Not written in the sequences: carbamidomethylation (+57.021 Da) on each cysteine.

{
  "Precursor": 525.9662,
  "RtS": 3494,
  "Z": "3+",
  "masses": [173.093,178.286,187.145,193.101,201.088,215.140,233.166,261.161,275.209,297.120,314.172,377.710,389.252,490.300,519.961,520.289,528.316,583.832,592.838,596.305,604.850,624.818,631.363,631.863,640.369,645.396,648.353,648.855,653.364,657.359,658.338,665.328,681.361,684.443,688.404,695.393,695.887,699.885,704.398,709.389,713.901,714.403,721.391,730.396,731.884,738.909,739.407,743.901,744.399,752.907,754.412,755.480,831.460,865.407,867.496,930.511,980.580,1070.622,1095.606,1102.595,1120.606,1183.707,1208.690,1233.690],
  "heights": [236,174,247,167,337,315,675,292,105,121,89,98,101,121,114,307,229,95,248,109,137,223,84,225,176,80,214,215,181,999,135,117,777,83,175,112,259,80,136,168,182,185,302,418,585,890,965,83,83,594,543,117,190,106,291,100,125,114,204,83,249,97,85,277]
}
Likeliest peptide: VS(-h2o)QALDILTYTNKK - probable
Theoretical neutral mass: 1574.8668 Da | Explained intensity: 37% | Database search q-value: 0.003 | Measured neutral mass: 1574.877 Da | Stretches of unproven order: none
Labelled peaks: 739.41 y13++ 13C | 738.91 y13++ | 754.41 y6 | 730.40 y13-NH3++ | 520.29 parent-NH3+++ | 867.50 y7 | 695.89 y12-NH3++ | 1095.61 y9 | 653.36 y5 | 640.37 y11++ | 709.39 b7 | 604.85 y10++ | 704.40 y12++ | 980.58 y8 | 490.30 y4 | 519.96 parent-H2O+++ | 695.39 y12-H2O++ | 596.31 b6 | 275.21 y2 | 389.25 y3 | 377.71 y6++ | 1208.69 y10 | 631.36 y11-H2O++

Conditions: Sample species: Escherichia coli. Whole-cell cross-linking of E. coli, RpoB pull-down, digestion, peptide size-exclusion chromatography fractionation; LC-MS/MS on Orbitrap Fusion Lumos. Conditions of this sample: fraction: peptide SEC fraction 10. The protein sample was treated with trypsin for digestion. The fragmentation method was HCD, and the measurements were made on Orbitrap Fusion Lumos.